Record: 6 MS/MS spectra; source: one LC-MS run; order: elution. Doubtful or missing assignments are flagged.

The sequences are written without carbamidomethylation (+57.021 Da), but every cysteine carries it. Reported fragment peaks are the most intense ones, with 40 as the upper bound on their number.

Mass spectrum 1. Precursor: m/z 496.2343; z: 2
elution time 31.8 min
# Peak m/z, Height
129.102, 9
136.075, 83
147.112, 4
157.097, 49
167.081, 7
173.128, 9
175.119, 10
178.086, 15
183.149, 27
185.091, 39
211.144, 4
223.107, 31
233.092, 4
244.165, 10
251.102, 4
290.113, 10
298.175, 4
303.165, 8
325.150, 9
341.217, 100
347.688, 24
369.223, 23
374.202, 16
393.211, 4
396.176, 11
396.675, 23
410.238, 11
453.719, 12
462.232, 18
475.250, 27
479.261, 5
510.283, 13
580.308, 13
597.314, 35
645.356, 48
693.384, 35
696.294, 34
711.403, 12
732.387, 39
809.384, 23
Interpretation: LSPSAS[+79.9663]PPR (confidence 40%); else LS[+79.9663]PSASPPR (confidence 25%); else LSPS[+79.9663]ASPPR (confidence 20%)
The peaks do not settle the modification site.
Protein's organism: Homo sapiens
Observed mass: 990.454 Da
Peak labels, assuming the first: 173.128 = a2; 175.119 = y1; 298.175 = b3; 369.223 = y3; 396.176 = y7^2

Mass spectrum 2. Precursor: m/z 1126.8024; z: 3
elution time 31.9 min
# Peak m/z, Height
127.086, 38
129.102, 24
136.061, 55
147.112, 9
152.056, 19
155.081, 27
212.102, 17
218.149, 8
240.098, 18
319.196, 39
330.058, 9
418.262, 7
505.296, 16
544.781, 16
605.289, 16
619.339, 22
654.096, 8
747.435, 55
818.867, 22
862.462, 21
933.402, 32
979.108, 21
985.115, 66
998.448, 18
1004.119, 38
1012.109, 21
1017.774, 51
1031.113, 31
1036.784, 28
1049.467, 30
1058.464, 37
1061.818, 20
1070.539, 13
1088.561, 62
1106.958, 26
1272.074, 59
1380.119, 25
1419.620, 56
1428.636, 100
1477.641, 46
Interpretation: ATGPPSQNSNIGTGRGS[+79.9663]EGDCS[+79.9663]PEDKNSVTAK (confidence 25%); else ATGPPSQNS[+79.9663]NIGTGRGSEGDCS[+79.9663]PEDKNSVTAK (confidence 15%); else ATGPPS[+79.9663]QNSNIGTGRGSEGDCS[+79.9663]PEDKNSVTAK (confidence 10%); else ATGPPSQNSNIGT[+79.9663]GRGSEGDCS[+79.9663]PEDKNSVTAK (confidence 10%)
The peaks do not settle the modification site.
Observed mass: 3377.385 Da
Peak labels, assuming the first: 129.102 = y1-18; 147.112 = y1; 155.081 = b2-18; 212.102 = b3-18; 218.149 = y2; 319.196 = y3; 418.262 = y4; 505.296 = y5; 544.781 = y10^2; 619.339 = y6; 747.435 = y7; 862.462 = y8; 1070.539 = y10-18; 1088.561 = y10; 1477.641 = y28-98^2

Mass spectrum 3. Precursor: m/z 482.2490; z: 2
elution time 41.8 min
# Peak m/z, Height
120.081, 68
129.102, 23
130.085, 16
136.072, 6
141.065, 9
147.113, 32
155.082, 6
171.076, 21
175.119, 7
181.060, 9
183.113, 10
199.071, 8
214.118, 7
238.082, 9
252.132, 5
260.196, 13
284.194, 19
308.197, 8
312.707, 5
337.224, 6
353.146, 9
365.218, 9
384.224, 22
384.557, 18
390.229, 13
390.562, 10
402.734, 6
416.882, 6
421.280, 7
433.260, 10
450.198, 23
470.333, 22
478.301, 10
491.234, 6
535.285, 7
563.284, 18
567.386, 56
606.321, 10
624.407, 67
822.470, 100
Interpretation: AS[+79.9663]TGPPLIK (confidence 98%)
Share of listed intensity explained: 43%
Protein's organism: Homo sapiens
Observed mass: 962.483 Da
Peak labels: 129.102 = y1-18; 130.085 = y1-17; 141.065 = b2-98; 147.113 = y1; 252.132 = GPP internal; 260.196 = y2; 284.194 = y5^2; 308.197 = PPL internal; 312.707 = y6^2; 365.218 = GPPL internal; 421.280 = PPLI internal; 433.260 = p-98^2; 470.333 = y4; 567.386 = y5; 606.321 = b7-98; 624.407 = y6

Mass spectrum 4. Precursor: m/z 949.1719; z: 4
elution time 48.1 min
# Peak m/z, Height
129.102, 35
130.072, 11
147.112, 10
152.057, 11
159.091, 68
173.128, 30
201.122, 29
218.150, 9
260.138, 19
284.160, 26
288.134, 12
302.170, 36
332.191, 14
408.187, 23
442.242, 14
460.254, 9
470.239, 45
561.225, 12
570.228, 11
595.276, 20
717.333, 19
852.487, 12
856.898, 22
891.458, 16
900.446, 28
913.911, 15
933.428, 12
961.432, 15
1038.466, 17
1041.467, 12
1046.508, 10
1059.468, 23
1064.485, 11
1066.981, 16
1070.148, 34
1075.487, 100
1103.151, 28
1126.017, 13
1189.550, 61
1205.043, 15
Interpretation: SLTWPPSGS[+79.9663]PSHAGTTPPENGLSEHPCETEQINAK (confidence 60%); else SLTWPPS[+79.9663]GSPSHAGTTPPENGLSEHPCETEQINAK (confidence 15%); else SLTWPPSGSPS[+79.9663]HAGTTPPENGLSEHPCETEQINAK (confidence 15%)
The peaks do not settle the modification site.
Protein's organism: Homo sapiens
Observed mass: 3792.658 Da
Peak labels, assuming the first: 129.102 = y1-18; 147.112 = y1; 159.091 = Imm-W; 173.128 = a2; 201.122 = b2; 218.150 = y2; 260.138 = TW-28 internal; 284.160 = b3-18; 288.134 = TW internal; 302.170 = b3; 332.191 = y3; 470.239 = b4-18; 595.276 = y10^2; 717.333 = y19^3; 856.898 = y15^2; 913.911 = y16^2; 1066.981 = y19-17^2; 1075.487 = y19^2; 1126.017 = y20^2; 1189.550 = y10; 1205.043 = y22^2

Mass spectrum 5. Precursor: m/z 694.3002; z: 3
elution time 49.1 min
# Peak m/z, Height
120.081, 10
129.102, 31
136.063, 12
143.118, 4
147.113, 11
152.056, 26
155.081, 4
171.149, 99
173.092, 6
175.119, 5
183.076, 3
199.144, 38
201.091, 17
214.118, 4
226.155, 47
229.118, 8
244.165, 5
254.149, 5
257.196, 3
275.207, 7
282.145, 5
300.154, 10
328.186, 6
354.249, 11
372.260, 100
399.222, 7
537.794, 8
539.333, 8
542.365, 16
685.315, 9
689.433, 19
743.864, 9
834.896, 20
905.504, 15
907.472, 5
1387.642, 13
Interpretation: VVEAVNS[+79.9663]DS[+79.9663]DSEFGIPKK (confidence 90%)
Share of listed intensity explained: 74%
Protein's organism: Homo sapiens
Observed mass: 2079.879 Da
Peak labels: 120.081 = Imm-F; 129.102 = y1-18; 147.113 = y1; 171.149 = a2; 199.144 = b2; 214.118 = VN internal; 226.155 = PK internal; 229.118 = VE internal; 257.196 = y2-18; 275.207 = y2; 282.145 = VEA-18 internal; 300.154 = VEA internal; 328.186 = b3; 354.249 = y3-18; 372.260 = y3; 399.222 = b4; 542.365 = y5; 689.433 = y6; 905.504 = y8

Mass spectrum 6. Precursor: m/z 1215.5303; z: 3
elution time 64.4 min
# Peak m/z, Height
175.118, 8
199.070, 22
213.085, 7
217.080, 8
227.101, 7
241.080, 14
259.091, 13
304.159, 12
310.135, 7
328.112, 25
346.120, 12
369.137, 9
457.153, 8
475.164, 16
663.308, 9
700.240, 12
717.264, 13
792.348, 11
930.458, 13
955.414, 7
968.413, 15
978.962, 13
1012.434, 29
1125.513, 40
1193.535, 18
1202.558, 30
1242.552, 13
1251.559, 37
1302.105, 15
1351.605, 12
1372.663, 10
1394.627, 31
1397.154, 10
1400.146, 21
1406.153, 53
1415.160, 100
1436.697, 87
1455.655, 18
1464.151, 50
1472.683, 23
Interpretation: DTEEQNPETVNWEDRPST[+79.9663]PTILGYEVMEER (confidence 70%); else DTEEQNPETVNWEDRPS[+79.9663]TPTILGYEVMEER (confidence 25%)
The peaks do not settle the modification site.
Protein's organism: Homo sapiens
Observed mass: 3643.569 Da
Peak labels, assuming the first: 175.118 = y1; 199.070 = b2-18; 217.080 = b2; 227.101 = PE internal; 241.080 = EE-18 internal; 259.091 = EE internal; 304.159 = y2; 328.112 = b3-18; 346.120 = b3; 457.153 = b4-18; 475.164 = b4; 663.308 = y5; 700.240 = b6-17; 717.264 = b6; 792.348 = y6; 930.458 = y16-98^2; 955.414 = y7; 1012.434 = y8; 1125.513 = y9; 1202.558 = y20-98^2; 1242.552 = y20-18^2; 1251.559 = y20^2; 1351.605 = y22^2; 1436.697 = y12; 1455.655 = y24-18^2; 1472.683 = y25-98^2

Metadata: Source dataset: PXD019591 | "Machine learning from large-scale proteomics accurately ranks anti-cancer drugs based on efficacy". organism=Homo sapiens. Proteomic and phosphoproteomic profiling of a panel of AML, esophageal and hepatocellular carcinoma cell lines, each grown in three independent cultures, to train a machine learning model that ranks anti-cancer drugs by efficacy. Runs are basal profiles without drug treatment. Sample details: material: cancer cell line. The sample was digested using trypsin. Spectra from Q Exactive Plus.